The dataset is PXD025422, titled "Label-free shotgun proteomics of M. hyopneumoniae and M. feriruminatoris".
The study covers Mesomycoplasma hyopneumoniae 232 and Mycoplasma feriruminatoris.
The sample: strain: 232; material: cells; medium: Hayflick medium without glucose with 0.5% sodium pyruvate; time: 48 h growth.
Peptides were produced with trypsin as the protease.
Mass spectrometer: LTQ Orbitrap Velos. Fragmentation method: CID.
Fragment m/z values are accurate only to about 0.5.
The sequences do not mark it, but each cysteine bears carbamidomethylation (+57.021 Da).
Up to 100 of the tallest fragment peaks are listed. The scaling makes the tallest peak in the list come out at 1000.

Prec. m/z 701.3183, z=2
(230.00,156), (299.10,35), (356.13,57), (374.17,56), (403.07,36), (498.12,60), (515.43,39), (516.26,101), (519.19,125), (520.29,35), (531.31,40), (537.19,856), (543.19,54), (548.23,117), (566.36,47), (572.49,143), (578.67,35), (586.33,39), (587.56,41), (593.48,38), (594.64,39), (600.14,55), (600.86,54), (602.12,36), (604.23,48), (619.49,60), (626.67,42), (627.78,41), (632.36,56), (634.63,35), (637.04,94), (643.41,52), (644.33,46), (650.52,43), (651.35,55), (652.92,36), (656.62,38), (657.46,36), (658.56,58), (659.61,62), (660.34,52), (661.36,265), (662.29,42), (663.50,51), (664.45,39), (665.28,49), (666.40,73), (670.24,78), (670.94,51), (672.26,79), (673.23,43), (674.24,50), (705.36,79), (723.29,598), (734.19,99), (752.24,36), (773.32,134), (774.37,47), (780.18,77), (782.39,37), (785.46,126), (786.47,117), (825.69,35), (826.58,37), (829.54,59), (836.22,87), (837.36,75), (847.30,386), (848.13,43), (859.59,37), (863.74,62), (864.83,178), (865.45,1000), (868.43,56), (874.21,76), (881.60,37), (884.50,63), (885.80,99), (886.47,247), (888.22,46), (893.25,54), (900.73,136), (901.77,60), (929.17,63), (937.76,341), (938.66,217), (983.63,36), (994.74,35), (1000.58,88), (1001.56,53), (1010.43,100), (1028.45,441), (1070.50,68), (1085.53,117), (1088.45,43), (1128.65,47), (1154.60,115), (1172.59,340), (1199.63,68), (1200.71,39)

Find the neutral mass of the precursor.
Neutral mass: 1400.622 Da; formula: (m/z − 1.00728) × 2.

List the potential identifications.
ISLSDYWYGSPN
Conf.: 0.99
Not ruled out: nothing close

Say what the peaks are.
230.00 is y2+; 299.10 is y3-H2O+; 356.13 is y4-H2O+; 374.17 is y4+; 516.26 is b5+; 519.19 is y5-H2O+; 537.19 is y5+; 651.35 is a6+; 661.36 is b6-H2O+; 662.29 is b6-H2O+ M+1; 705.36 is y6-H2O+; 723.29 is y6+; 847.30 is b7-H2O+; 848.13 is b7-H2O+ M+1; 865.45 is b7+; 868.43 is y7-H2O+; 886.47 is y7+; 1010.43 is b8-H2O+; 1028.45 is b8+; 1070.50 is y9-H2O+; 1085.53 is b9+; 1088.45 is y9+; 1154.60 is b10-H2O+; 1172.59 is b10+

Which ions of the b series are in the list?
b5, b7, b8, b9 and b10.

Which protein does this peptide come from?
Protein p102 (P102, Q601M0, Mesomycoplasma hyopneumoniae), residues 317 to 328; number of other genes with the same peptide: 1.

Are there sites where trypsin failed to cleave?
It has none.